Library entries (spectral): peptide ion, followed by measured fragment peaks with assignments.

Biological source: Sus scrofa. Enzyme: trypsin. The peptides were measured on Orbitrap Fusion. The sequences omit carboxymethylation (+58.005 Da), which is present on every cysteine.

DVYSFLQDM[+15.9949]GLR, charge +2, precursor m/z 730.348
129.103 11
130.088 7
136.077 100 imm. Y
140.688 5
147.113 5
159.710 5
168.078 10
175.121 33 y(1)
187.110 80 a(2)
199.184 5
201.125 13
204.624 6
205.121 7
207.116 8
209.142 8
215.105 49 b(2)
223.110 10
227.173 5
228.137 12
229.120 9
233.167 12
235.110 7
240.100 7
243.137 9
251.106 18
251.153 6
252.138 6
255.112 12
258.112 12
261.164 6
288.206 9 y(2)
297.159 12
305.155 7
318.203 6
319.178 31
333.151 10
345.230 7 y(3)
357.180 8 int LQD
368.199 12
369.228 11
371.199 11
378.171 20 b(3)
380.167 15
398.173 6
409.178 8
426.206 21
428.268 23 y(4)-CH4SO
431.196 7
434.211 8
440.849 6
447.193 28 b(4)-H2O
458.304 6
465.201 7 b(4)
475.247 6 y(4)-NH3
480.220 7
482.542 8
492.266 21 y(4)
497.242 19
498.264 6 y(8) 2+
505.248 6
507.254 12
508.248 11
525.275 16
543.298 16 y(5)-CH4SO
581.281 7
594.275 11
596.311 11
607.296 35 y(5)
619.323 11
629.289 10
629.406 7
638.299 67
654.332 7
660.836 7
662.335 47
666.322 7
671.356 48 y(6)-CH4SO
673.388 13
718.337 7 y(6)-NH3
735.356 73 y(6)
751.386 49
777.371 8
778.369 11
784.442 51 y(7)-CH4SO
848.441 78 y(7)
864.472 53
931.513 42 y(8)-CH4SO
960.529 14
963.540 54
995.511 42 y(8)
1018.545 59 y(9)-CH4SO
1025.539 10
1029.533 8
1082.547 61 y(9)
1089.557 12
1092.581 45
1181.613 21 y(10)-CH4SO
1205.666 14
1245.606 24 y(10)
1246.625 11
Confidence: firm, 99%

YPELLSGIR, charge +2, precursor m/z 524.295
102.054 4 imm. E
110.071 2
120.080 5
129.102 7
130.086 2
136.065 3
136.075 36 imm. Y
143.460 1
147.043 1
147.113 3
159.092 2
173.128 5 int LS-CO
173.459 8
173.495 67
173.507 7
173.553 2
175.118 8 y(1)
178.085 2
182.739 1
197.130 2
199.107 7 int PE-CO
199.179 2
201.123 3 int LS
205.096 2
215.137 2 int EL-CO
227.102 21 int PE
233.128 15 a(2)
243.133 3 int EL
244.094 3
244.165 3
251.101 4
261.123 11 b(2)
288.203 2 y(2)
340.186 13 int PEL
345.224 6 y(3)
359.013 2
390.165 11 b(3)
415.233 2 y(4)-NH3
432.256 28 y(4)
433.755 4 y(8)-H2O 2+
442.763 100 y(8) 2+
453.272 3 int PELL
475.254 4 a(4)
480.034 2
503.249 5 b(4)
512.494 2
515.780 3 precursor-NH3 2+
530.783 2
545.339 37 y(5)
575.350 2
588.341 3
658.423 42 y(6)
684.399 2
704.396 5
769.455 4 y(7)-H2O
787.465 51 y(7)
817.474 2
818.475 3
873.478 2 b(8)
884.518 24 y(8)
Confidence: firm, 99%

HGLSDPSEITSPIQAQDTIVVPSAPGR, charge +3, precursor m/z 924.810
173.482 100
312.167 1 y(3)-NH3
329.193 5 y(3)
339.203 2 int PIQ
480.282 1
480.363 1
510.233 5 b(5)
554.261 1
584.315 35 y(6)
625.337 1
653.327 2 int PIQAQD
683.383 10 y(7)
736.359 1
767.381 3 b(15) 2+
782.451 17 y(8)
823.367 4 b(8)
895.535 3 y(9)
930.438 2 b(18)-H2O 2+
930.941 3 b(18)-NH3 2+
936.439 7 b(9)
937.454 2
939.447 3 b(18) 2+
986.989 2 b(19)-H2O 2+
987.477 2 b(19)-NH3 2+
996.574 3 y(10)
1019.478 2 b(10)-H2O
1037.488 5 b(10)
1106.505 3 b(11)-H2O
1111.602 5 y(11)
1124.517 11 b(11)
1239.674 2 y(12)
1240.656 1
1310.721 2 y(13)
1311.694 2
1334.651 5 b(13)
1462.709 3 b(14)
1463.700 3
1533.755 3 b(15)
Confidence: firm, 99%

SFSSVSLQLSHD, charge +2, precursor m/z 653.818
120.082 25 imm. F
129.104 9
136.077 7
143.119 3
147.078 2 int SS-CO
147.114 4
159.115 3 int SV-CO
162.093 5
169.135 2
173.130 3 int SL-CO
173.500 4
175.073 2 int SS
175.121 5
187.110 6 int SV
199.181 2
201.125 7 int SL
207.115 100 a(2)
213.090 5
215.141 2
219.153 2
225.101 7 int SH
229.158 2
233.168 11
235.111 33 b(2)
242.154 3 int LQ
244.169 6
253.096 3 y(2)-H2O
256.132 7
258.115 2
261.163 12
267.112 3
270.111 2
271.107 24 y(2)
276.137 3
289.158 3
304.133 11 b(3)-H2O
311.177 2 int SLQ-H2O
312.169 3
316.156 2
319.163 2
322.144 9 b(3)
325.155 3
329.187 7 int SLQ
340.129 4 y(3)-H2O
355.214 4
358.141 25 y(3)
373.155 10
391.168 10 b(4)-H2O
398.210 3
421.218 2
442.270 3 int SLQL
449.722 4
454.281 2
462.242 3
463.169 6
471.226 15 y(4)
480.251 5
489.255 5
490.239 3 b(5)-H2O
518.281 6
520.283 5
528.265 7 y(10)-NH3 2+
581.277 7 y(5)-H2O
582.261 13 y(5)-NH3
599.286 9 y(5)
610.241 6
610.370 4
638.370 3
648.357 3
666.370 2
675.374 2
676.370 4
679.259 4
680.385 3
712.371 13 y(6)
748.424 3
781.393 3 y(7)-H2O
790.390 2
799.405 55 y(7)
823.458 4
832.399 3
879.473 4
880.462 10 y(8)-H2O
887.458 2
888.456 4
898.466 17 y(8)
921.493 3
930.464 3
944.487 4
945.487 6
977.500 6
979.525 3
980.539 4
985.507 16 y(9)
1036.516 4
1037.502 3
1044.544 2
1054.521 5 y(10)-H2O
1059.484 3
1072.537 31 y(10)
Confidence: firm, 99%